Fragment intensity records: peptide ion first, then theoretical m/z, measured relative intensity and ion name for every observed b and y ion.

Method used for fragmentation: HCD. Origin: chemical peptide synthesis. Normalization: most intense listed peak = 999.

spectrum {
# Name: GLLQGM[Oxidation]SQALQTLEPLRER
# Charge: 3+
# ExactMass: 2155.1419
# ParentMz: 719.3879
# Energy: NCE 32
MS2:
1) 171.113 | 171 = b2
2) 175.119 | 100 = y1
3) 284.197 | 128 = b3
4) 335.703 | 43 = y5++
5) 507.291 | 43 = y8++
6) 571.320 | 71 = y9++
7) 627.862 | 128 = y10++
8) 663.380 | 257 = y11++
9) 670.399 | 128 = y5
10) 727.410 | 143 = y12++
11) 770.926 | 500 = y13++
12) 799.442 | 29 = y6
13) 844.443 | 128 = y14++
14) 872.954 | 999 = y15++
15) 936.983 | 400 = y16++
16) 993.525 | 128 = y17++
17) 1013.574 | 14 = y8
18) 1141.632 | 14 = y9
}

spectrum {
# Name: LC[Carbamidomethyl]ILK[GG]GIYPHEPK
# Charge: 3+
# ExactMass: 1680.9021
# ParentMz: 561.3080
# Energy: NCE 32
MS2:
1) 147.113 | 80 = y1
2) 244.166 | 619 = y2
3) 255.637 | 30 = y4++
4) 274.122 | 899 = b2
5) 304.164 | 130 = y5++
6) 373.208 | 90 = y3
7) 385.695 | 90 = y6++
8) 387.206 | 330 = b3
9) 470.748 | 50 = y8++
10) 500.290 | 80 = b4
11) 510.267 | 210 = y4
12) 591.817 | 340 = y9++
13) 607.320 | 999 = y5
14) 648.359 | 320 = y10++
15) 704.901 | 220 = y11++
16) 719.879 | 30 = b11++
17) 742.428 | 50 = b5
18) 770.383 | 440 = y6
19) 784.916 | 170 = y12++
20) 799.449 | 120 = b6
21) 883.467 | 100 = y7
22) 912.534 | 70 = b7
23) 940.489 | 699 = y8
24) 1075.597 | 10 = b8
25) 1182.627 | 160 = y9
26) 1295.711 | 80 = y10
}

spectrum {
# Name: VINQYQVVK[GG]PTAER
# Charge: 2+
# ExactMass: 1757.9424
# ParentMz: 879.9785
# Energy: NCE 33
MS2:
1) 213.160 | 180 = b2
2) 327.203 | 200 = b3
3) 455.261 | 140 = b4
4) 573.299 | 999 = y5
5) 618.325 | 110 = b5
6) 746.383 | 80 = b6
7) 815.437 | 529 = y6
8) 914.505 | 699 = y7
9) 1013.574 | 589 = y8
10) 1141.632 | 749 = y9
11) 1304.696 | 539 = y10
12) 1546.797 | 140 = y12
}

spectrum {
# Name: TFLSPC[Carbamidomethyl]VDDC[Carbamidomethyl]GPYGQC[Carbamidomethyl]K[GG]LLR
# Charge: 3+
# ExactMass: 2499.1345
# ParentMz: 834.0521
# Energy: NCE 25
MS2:
1) 175.119 | 70 = y1
2) 249.123 | 609 = b2
3) 288.203 | 40 = y2
4) 362.207 | 240 = b3
5) 401.287 | 30 = y3
6) 449.239 | 180 = b4
7) 494.771 | 20 = y7++
8) 624.830 | 40 = y9++
9) 643.425 | 20 = y4
10) 653.340 | 20 = y10++
11) 733.356 | 30 = y11++
12) 803.456 | 50 = y5
13) 848.383 | 60 = y13++
14) 897.917 | 50 = y14++
15) 931.514 | 40 = y6
16) 977.932 | 60 = y15++
17) 988.536 | 90 = y7
18) 1026.458 | 999 = y16++
19) 1069.974 | 420 = y17++
20) 1126.516 | 230 = y18++
21) 1248.652 | 50 = y9
22) 1305.673 | 70 = y10
23) 1465.704 | 30 = y11
24) 1580.731 | 20 = y12
25) 1695.758 | 40 = y13
}

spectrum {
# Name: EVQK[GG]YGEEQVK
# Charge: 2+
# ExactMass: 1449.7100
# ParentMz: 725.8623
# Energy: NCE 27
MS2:
1) 147.113 | 150 = y1
2) 229.118 | 60 = b2
3) 246.181 | 80 = y2
4) 357.177 | 70 = b3
5) 374.240 | 50 = y3
6) 503.282 | 160 = y4
7) 547.777 | 130 = y8++
8) 599.315 | 80 = b4
9) 611.807 | 370 = y9++
10) 632.325 | 70 = y5
11) 661.341 | 70 = y10++
12) 689.346 | 709 = y6
13) 762.378 | 50 = b5
14) 852.410 | 999 = y7
15) 948.442 | 60 = b7
16) 1077.485 | 50 = b8
17) 1094.548 | 400 = y8
18) 1222.606 | 130 = y9
}

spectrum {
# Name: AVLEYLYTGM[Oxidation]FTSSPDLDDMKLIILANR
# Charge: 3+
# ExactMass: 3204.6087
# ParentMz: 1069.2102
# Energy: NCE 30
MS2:
1) 171.113 | 768 = b2
2) 175.119 | 461 = y1
3) 284.197 | 768 = b3
4) 360.199 | 615 = y3
5) 413.239 | 692 = b4
6) 473.283 | 768 = y4
7) 576.303 | 577 = b5
8) 586.367 | 884 = y5
9) 689.387 | 423 = b6
10) 699.451 | 538 = y6
11) 812.535 | 768 = y7
12) 813.948 | 999 = y14++
13) 857.464 | 269 = y15++
14) 900.980 | 230 = y16++
15) 951.504 | 230 = y17++
16) 1025.038 | 423 = y18++
17) 1071.671 | 615 = y9
18) 1127.066 | 461 = y20++
19) 1177.590 | 577 = y21++
20) 1186.698 | 500 = y10
21) 1259.122 | 538 = y22++
22) 1301.725 | 269 = y11
23) 1315.664 | 461 = y23++
24) 1414.809 | 230 = y12
25) 1626.888 | 692 = y14
}

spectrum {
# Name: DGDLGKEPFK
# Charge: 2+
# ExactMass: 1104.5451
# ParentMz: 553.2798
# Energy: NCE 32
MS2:
1) 147.113 | 300 = y1
2) 173.056 | 200 = b2
3) 288.083 | 889 = b3
4) 294.181 | 120 = y2
5) 353.200 | 30 = y6++
6) 391.234 | 629 = y3
7) 401.167 | 60 = b4
8) 406.693 | 20 = b8++
9) 409.742 | 340 = y7++
10) 458.188 | 70 = b5
11) 467.256 | 150 = y8++
12) 495.766 | 440 = y9++
13) 520.277 | 140 = y4
14) 586.283 | 40 = b6
15) 648.372 | 120 = y5
16) 705.393 | 999 = y6
17) 715.326 | 310 = b7
18) 812.378 | 50 = b8
19) 818.477 | 260 = y7
20) 933.504 | 80 = y8
21) 959.447 | 100 = b9
}